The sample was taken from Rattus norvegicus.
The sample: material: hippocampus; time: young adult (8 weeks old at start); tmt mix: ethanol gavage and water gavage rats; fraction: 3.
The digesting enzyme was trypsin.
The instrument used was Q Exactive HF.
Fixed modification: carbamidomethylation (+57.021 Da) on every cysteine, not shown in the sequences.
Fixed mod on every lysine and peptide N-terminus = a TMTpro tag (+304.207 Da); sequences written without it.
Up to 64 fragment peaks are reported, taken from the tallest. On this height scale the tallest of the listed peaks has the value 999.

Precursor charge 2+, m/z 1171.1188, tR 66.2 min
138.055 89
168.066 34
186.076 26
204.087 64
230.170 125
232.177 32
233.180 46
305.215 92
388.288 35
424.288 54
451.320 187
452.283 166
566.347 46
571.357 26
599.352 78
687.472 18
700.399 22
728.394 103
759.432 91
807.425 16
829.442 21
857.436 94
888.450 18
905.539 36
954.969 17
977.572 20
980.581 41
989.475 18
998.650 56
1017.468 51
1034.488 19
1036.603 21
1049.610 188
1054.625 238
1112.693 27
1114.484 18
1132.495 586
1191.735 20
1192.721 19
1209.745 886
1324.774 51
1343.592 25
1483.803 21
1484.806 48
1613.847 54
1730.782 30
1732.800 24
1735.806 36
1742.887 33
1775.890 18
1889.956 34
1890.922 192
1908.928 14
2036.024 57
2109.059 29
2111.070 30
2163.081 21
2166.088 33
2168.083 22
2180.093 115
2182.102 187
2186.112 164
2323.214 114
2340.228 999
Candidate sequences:
#1 FFEECDPNKDK	high, 99%
Chemical formula: C86[13C]21H164N18[15N]6O31S; Precursor mass error: -0.5 ppm; Matched intensity: 52%; Bond coverage: 10 of 10; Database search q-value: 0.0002; Organism: Rattus norvegicus
Fragment ions:
cleaved tag: 305.215
a1: 424.288
y1: 451.320
b1: 452.283
y2: 566.347
a2: 571.357
b2: 599.352
a3: 700.399
b3: 728.394
int. DPNK: 759.432
y8^2+: 807.425
a4: 829.442
b4: 857.436
b9^2+: 888.450
a5: 989.475
y3: 998.650
b5: 1017.468
y4: 1112.693
b6-H2O: 1114.484
b6: 1132.495
y5-H2O: 1191.735
y5-NH3: 1192.721
y5: 1209.745
y6: 1324.774
b8: 1343.592
y7: 1484.806
y8: 1613.847
y9: 1742.887
b9: 1775.890
y10: 1889.956
b10: 1890.922